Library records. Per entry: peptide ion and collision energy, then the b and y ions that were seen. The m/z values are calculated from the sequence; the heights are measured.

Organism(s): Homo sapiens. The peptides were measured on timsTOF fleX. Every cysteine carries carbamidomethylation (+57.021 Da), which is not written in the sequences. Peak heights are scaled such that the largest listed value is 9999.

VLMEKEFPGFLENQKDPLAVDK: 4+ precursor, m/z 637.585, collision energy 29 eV
(262.140,536) = y2,(365.694,4226) = b6(2+),(432.245,536) = y4,(439.228,2322) = b7(2+),(516.265,2678) = b9(2+),(545.329,2856) = y5,
(564.306,5952) = y10(2+),(589.799,4465) = b10(2+),(628.828,3869) = y11(2+),(642.382,5654) = y6,(685.370,2380) = y12(2+),(730.380,5595) = b6,
(757.409,5058) = y7,(758.904,9999) = y13(2+),(767.884,3808) = b13(2+),(787.415,5000) = y14(2+),(835.941,5297) = y15(2+),(877.449,3869) = b7,
(885.504,1310) = y8,(909.475,4465) = y16(2+),(953.474,3034) = b16(2+),(973.997,5239) = y17(2+),(974.502,1488) = b8,(1013.563,2739) = y9,
(1031.523,1131) = b9,(1038.044,4047) = y18(2+),(1127.605,2142) = y10,(1178.591,595) = b10

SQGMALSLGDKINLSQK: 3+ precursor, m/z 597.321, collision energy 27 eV
(475.287,4311) = y4,(658.383,3706) = y12(2+),(693.901,4397) = y13(2+),(787.932,9999) = y15(2+),(1002.558,1551) = y9

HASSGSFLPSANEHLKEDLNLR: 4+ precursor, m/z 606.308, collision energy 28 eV
(296.135,5620) = b3,(394.190,1896) = b8(2+),(444.251,4248) = y7(2+),(515.330,2418) = y4,(527.221,3791) = b6,(630.357,4314) = y5,
(633.844,4968) = y10(2+),(674.289,9999) = b7,(726.384,3530) = y12(2+),(759.400,3398) = y6,(769.900,5688) = y13(2+),(787.373,5688) = b8,
(818.426,4770) = y14(2+),(887.495,4182) = y7,(1124.553,1960) = b21(2+),(1137.637,2614) = y9

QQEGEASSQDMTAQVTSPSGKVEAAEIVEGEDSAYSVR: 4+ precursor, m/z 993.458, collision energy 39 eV
(524.283,5842) = y4,(595.320,2726) = y5,(606.281,7143) = y11(2+),(682.352,1168) = y6,(730.300,1168) = b7,(797.379,9999) = y7,
(798.381,4933) = y15(2+),(862.902,8960) = y16(2+),(926.421,7530) = y8,(983.443,5063) = y9,(1112.485,9087) = y10,(1124.013,1168) = b22(2+),
(1188.535,5452) = b23(2+),(1191.458,1558) = b11,(1324.093,5972) = b26(2+),(1380.635,6751) = b27(2+)

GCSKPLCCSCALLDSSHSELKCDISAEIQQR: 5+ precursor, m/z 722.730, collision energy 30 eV
(218.059,5434) = b2,(431.236,4758) = y3,(482.196,9999) = b8(2+),(530.239,7865) = b5,(544.320,3884) = y4,(605.727,4660) = b10(2+),
(610.290,874) = y10(2+),(641.246,8446) = b11(2+),(643.323,5727) = b6,(673.363,4077) = y5,(674.338,4077) = y11(2+),(697.788,4758) = b12(2+),
(744.400,7084) = y6,(795.401,4853) = y13(2+),(803.354,2524) = b7,(831.432,7475) = y7,(944.516,971) = y8,(963.385,2912) = b8,
(1051.992,6894) = y18(2+),(1059.543,3496) = y9,(1108.534,6699) = y19(2+),(1200.595,6601) = y21(2+),(1210.447,5146) = b10,(1219.574,2524) = y10,
(1281.484,2815) = b11

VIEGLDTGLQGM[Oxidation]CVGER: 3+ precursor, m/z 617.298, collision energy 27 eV
(213.160,4895) = b2,(361.183,5624) = y3,(399.224,5624) = b4,(412.673,7709) = y7(2+),(476.702,7187) = y8(2+),(512.308,6772) = b5,
(533.244,5000) = y9(2+),(561.755,4895) = y10(2+),(620.282,4582) = y5,(627.335,4167) = b6,(669.792,7709) = y12(2+),(726.334,6977) = y13(2+),
(754.845,6874) = y14(2+),(767.317,7289) = y6,(785.404,4687) = b8,(819.367,9896) = y15(2+),(824.339,8022) = y7,(898.488,937) = b9,
(952.398,9999) = y8,(1026.547,2812) = b10,(1083.568,6039) = b11,(1122.503,2812) = y10

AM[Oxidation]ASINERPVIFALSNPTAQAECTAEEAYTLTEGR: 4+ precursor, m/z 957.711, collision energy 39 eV
(361.183,1534) = y3,(377.149,3069) = b4,(462.231,2380) = y4,(575.315,1904) = y5,(604.276,3122) = b6,(670.820,3332) = y12(2+),
(673.350,4443) = b12(2+),(676.362,2964) = y6,(708.869,9999) = b13(2+),(733.319,1323) = b7,(765.411,1376) = b14(2+),(808.927,3491) = b15(2+),
(839.426,5078) = y7,(865.948,3598) = b16(2+),(910.463,2010) = y8,(950.423,582) = y17(2+),(1000.517,4602) = b19(2+),(1039.505,3122) = y9,
(1049.473,476) = y19(2+),(1064.546,2856) = b20(2+),(1085.541,1323) = b10,(1106.495,2486) = y20(2+),(1164.586,1376) = b22(2+),(1168.548,3122) = y10,
(1198.625,529) = b11,(1239.585,1005) = y11,(1340.633,1482) = y12,(1416.730,2221) = b13